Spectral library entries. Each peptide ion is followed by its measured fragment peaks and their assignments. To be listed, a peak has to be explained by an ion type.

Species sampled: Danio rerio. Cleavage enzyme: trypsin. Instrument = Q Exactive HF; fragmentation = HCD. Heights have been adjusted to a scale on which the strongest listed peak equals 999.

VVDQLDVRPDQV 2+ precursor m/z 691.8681
171.150 | 999 "a2+"
199.145 | 627 "b2+"
314.168 | 153 "b3+"
343.160 | 202 "y3-H2O+"
614.325 | 465 "y5+"
713.388 | 516 "y6+"
810.415 | 203 "y7-H2O+"
828.424 | 785 "y7+"
941.506 | 390 "y8+"
1069.560 | 243 "y9+"
1184.603 | 980 "y10+"
ID confidence: high

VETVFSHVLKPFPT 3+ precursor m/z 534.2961
110.072 | 285 "immonium H"
120.081 | 812 "immonium F"
201.124 | 960 "a2+"
217.118 | 999 "y2+"
229.118 | 347 "b2+"
312.157 | 112 "b3-H2O+"
461.239 | 138 "y4+"
471.237 | 116 "internal VFSH"
586.828 | 149 "y10++"
589.337 | 117 "y5+"
686.887 | 164 "y12++"
687.389 | 193 "y12++ 13C"
702.421 | 137 "y6+"
742.398 | 92 "y13-H2O++"
751.405 | 106 "y13++"
751.904 | 116 "y13++ 13C"
801.486 | 112 "y7+"
938.543 | 101 "y8+"
ID confidence: high

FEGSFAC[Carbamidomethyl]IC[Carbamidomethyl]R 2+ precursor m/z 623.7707
120.081 | 999 "immonium F"
133.043 | 48 "immonium C(cam)"
158.092 | 52 "y1-NH3+"
175.120 | 313 "y1+"
249.124 | 511 "a2+"
277.119 | 263 "b2+"
292.128 | 74 "internal GSF"
334.140 | 73 "b3+"
345.159 | 214 "internal AC[Carbamidomethyl]I"
448.232 | 63 "y3+"
608.264 | 167 "y4+"
679.302 | 242 "y5+"
826.373 | 214 "y6+"
913.413 | 143 "y7+"
970.425 | 739 "y8+"
1081.449 | 48 "y9-H2O+"
1099.463 | 80 "y9+"
ID confidence: high

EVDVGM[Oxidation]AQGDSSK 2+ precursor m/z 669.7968
129.103 | 444 "y1-H2O+"
130.086 | 91 "y1-NH3+"
147.113 | 234 "y1+"
187.108 | 342 "internal VD-CO"
201.124 | 726 "a2+"
205.065 | 94 "internal GM[Oxidation]"
211.107 | 330 "b2-H2O+"
215.104 | 98 "internal VD"
229.119 | 167 "b2+"
234.145 | 109 "y2+"
276.099 | 71 "internal GM[Oxidation]A"
321.177 | 164 "y3+"
326.135 | 593 "b3-H2O+"
344.145 | 343 "b3+"
482.222 | 153 "b5-H2O+"
493.228 | 439 "y5+"
498.226 | 78 "y10++"
603.268 | 78 "y6-H2O+"
621.282 | 181 "y6+"
692.320 | 450 "y7+"
832.377 | 618 "y9-CH4SO+"
839.356 | 165 "y8+"
896.381 | 999 "y9+"
995.447 | 157 "y10+"
1046.469 | 246 "y11-CH4SO+"
1110.477 | 356 "y11+"
ID confidence: high